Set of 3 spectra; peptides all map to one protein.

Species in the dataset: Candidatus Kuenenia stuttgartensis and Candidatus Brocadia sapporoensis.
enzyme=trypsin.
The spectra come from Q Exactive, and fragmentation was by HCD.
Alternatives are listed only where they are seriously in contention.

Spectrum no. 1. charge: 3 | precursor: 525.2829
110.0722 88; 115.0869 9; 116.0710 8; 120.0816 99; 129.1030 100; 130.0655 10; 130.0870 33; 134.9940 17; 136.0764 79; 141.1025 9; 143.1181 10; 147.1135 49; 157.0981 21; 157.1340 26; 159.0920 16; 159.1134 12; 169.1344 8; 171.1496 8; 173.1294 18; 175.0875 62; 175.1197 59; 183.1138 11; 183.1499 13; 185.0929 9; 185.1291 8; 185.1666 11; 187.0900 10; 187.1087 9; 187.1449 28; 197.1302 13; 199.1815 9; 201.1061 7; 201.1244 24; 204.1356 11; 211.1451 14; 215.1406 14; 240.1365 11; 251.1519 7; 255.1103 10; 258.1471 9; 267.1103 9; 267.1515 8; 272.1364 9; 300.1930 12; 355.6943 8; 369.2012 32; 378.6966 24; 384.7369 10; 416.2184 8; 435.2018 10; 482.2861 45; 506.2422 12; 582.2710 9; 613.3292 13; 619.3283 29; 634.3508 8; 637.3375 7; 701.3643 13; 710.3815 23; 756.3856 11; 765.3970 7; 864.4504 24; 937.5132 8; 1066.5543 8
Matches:
1. VSALHELNPMLGHR 0.99
Peak annotations: 175.1197 is y1 +R | 369.2012 is y3 +GH | 482.2861 is y4 +L | 613.3292 is y5 +M | 710.3815 is y6 +P | 355.6943 is y6^2+ | 937.5132 is y8 +LN | 1066.5543 is y9 +E | 187.1087 is b2 +VS | 258.1471 is b3 +A | 637.3375 is b6 +LHE | 240.1365 is b3-H2O | 619.3283 is b6-H2O | 159.1134 is a2 | 110.0722 is imm(H)

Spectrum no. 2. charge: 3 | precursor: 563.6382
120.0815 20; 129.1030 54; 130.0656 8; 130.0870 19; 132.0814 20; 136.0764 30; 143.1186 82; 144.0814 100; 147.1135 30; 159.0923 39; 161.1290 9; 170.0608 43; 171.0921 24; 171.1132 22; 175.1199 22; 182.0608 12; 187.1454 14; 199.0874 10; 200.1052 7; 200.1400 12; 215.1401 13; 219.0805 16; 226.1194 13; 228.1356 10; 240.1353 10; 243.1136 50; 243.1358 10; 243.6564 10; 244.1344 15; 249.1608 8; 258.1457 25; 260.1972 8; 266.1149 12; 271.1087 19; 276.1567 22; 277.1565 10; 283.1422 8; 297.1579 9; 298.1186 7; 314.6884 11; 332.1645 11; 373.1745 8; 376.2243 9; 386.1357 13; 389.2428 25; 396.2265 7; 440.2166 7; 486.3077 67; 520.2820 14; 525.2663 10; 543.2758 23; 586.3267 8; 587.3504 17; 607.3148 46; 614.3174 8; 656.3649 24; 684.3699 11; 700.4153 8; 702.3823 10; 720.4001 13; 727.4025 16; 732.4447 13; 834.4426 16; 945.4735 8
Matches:
1. GLDKEIAQNLSMLEK 0.99
Peak annotations: 147.1135 is y1 +K | 276.1567 is y2 +E | 389.2428 is y3 +L | 520.2820 is y4 +M | 607.3148 is y5 +S | 720.4001 is y6 +L | 834.4426 is y7 +N | 702.3823 is y12^2+ | 171.1132 is b2 +GL | 543.2758 is b5 +DKE | 656.3649 is b6 +I | 727.4025 is b7 +A | 129.1030 is y1-H2O | 130.0870 is y1-NH3 | 945.4735 is y8-NH3 | 396.2265 is b4-H2O | 525.2663 is b5-H2O | 143.1186 is a2 | 258.1457 is a3 | 332.1645 is int(LSM) | 373.1745 is int(DKE)

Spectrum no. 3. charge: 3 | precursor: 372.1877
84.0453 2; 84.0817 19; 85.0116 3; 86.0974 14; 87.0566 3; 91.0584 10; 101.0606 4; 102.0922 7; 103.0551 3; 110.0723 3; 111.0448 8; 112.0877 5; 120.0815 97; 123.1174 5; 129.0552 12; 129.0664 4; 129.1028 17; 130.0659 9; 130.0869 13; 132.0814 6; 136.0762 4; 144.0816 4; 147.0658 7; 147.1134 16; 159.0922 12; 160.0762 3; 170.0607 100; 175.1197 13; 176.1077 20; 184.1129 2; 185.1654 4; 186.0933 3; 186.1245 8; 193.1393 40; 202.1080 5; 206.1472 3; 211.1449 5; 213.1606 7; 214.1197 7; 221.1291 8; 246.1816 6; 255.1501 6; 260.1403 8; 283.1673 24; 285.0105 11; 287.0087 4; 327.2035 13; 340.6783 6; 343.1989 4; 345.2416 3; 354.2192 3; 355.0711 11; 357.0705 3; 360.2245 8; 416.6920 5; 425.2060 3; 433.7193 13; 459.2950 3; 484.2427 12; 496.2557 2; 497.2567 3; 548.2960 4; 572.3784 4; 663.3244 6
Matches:
1. FTWDAYRR 0.99
Peak annotations: 175.1197 is y1 +R | 283.1673 is y4^2+ +AYR | 340.6783 is y5^2+ +D | 433.7193 is y6^2+ +W | 484.2427 is y7^2+ +T | 548.2960 is y4-NH3 | 663.3244 is y5-NH3 | 425.2060 is y6-NH3^2+ | 221.1291 is a2 | 112.0877 is imm(R-NH3) | 120.0815 is imm(F) | 136.0762 is imm(Y) | 159.0922 is imm(W)

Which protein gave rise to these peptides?
Pyruvate, phosphate dikinase (ppsA, Q1Q177, Kuenenia stuttgartiensis).

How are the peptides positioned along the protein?
GLDKEIAQNLSMLEK (65-79), FTWDAYRR (133-140), VSALHELNPMLGHR (695-708).

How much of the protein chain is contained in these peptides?
Covered residues: 37/922 (4%).